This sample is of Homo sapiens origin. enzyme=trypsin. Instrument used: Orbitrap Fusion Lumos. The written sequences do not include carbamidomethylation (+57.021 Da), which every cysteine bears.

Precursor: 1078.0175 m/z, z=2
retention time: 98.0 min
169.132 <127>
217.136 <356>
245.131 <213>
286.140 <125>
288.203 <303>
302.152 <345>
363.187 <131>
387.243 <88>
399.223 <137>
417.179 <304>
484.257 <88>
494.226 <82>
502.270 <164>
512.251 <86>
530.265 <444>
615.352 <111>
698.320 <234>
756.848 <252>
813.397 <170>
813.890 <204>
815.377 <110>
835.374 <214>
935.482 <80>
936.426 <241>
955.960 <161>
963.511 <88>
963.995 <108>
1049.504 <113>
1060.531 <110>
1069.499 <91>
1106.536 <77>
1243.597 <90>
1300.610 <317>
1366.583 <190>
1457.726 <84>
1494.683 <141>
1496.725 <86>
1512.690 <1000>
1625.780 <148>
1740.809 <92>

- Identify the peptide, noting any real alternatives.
  IMGLDLPDGGHLTHGFMTDK
Match probability: 99%
Runners-up: nothing close

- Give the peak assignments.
  - y14+, 1512.690
- b5+, 530.265
- a2+, 217.136
- b3+, 302.152
- y12+, 1300.610
- internal MGLD, 417.179
- y14++, 756.848
- y8+, 936.426
- y6+, 698.320
- y7+, 835.374
- b2+, 245.131
- y15++, 813.397
- a5+, 502.270
- y18++, 955.960
- y15+, 1625.780
- y14-H2O+, 1494.683
- internal GLDL, 399.223
- y3+, 363.187
- internal GLD, 286.140
- y9+, 1049.504
- y16+, 1740.809
- prec-NH3++, 1069.499
- y11+, 1243.597
- b15-H2O+, 1496.725
- b5-H2O+, 512.251
- b14+, 1457.726
- y4+, 494.226
- b11+, 1106.536

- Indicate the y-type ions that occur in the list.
  y3, y4, y6, y7, y8, y9, y11, y12, y14, y15, y16 and y18.

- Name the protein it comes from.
  Serine hydroxymethyltransferase, cytosolic (SHMT1, P34896), residues 138 to 157.

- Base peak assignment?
  You are looking at y14+ at m/z 1512.690, which corresponds to the last 14 residues (PDGGHLTHGFMTDK), charge 1+.